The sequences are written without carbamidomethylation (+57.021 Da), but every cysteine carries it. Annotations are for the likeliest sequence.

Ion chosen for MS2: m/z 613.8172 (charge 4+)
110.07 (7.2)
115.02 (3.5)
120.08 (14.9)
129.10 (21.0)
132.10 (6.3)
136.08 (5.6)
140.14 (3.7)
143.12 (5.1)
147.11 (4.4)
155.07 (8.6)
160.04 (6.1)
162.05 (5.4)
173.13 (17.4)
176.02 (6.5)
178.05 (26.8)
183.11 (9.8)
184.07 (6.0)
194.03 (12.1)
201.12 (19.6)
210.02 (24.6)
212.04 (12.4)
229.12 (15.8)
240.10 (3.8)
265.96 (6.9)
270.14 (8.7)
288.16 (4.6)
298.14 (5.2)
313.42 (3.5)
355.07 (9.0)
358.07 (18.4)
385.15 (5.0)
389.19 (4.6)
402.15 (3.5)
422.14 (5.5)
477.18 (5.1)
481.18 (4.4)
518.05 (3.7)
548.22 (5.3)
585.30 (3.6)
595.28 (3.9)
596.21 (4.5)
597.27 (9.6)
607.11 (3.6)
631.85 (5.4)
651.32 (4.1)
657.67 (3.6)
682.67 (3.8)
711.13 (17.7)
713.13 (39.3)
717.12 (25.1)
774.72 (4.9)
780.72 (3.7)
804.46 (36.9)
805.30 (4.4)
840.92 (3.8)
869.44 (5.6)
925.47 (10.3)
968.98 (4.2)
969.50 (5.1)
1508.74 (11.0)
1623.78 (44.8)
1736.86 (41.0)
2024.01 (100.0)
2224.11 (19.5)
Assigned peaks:
2024.01 y_18
1623.78 y_14
1736.86 y_15
804.46 y_7
201.12 a_2
2224.11 y_20
229.12 b_2
120.08 immonium F
1508.74 y_13
925.47 y_16^2
631.85 y_11^2
298.14 b_3-H2O
288.16 a_3
968.98 y_17^2
585.30 b_6-H2O
Peptide: IDSLSSLLDDMTKNDPFKARVS
Assignment confidence: strong, 90%
Also possible: n/a
Precursor mass error: +3.3 ppm | Matched intensity: 44% | Bonds covered: 9 of 21 | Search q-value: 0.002 | Organism: Homo sapiens

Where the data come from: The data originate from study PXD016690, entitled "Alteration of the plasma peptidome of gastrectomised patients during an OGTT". Sample source (organism): Homo sapiens. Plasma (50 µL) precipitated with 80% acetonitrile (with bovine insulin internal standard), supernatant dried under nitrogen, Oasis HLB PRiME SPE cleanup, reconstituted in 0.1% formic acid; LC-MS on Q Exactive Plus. The spectra come from peptides that were not subjected to protease digestion.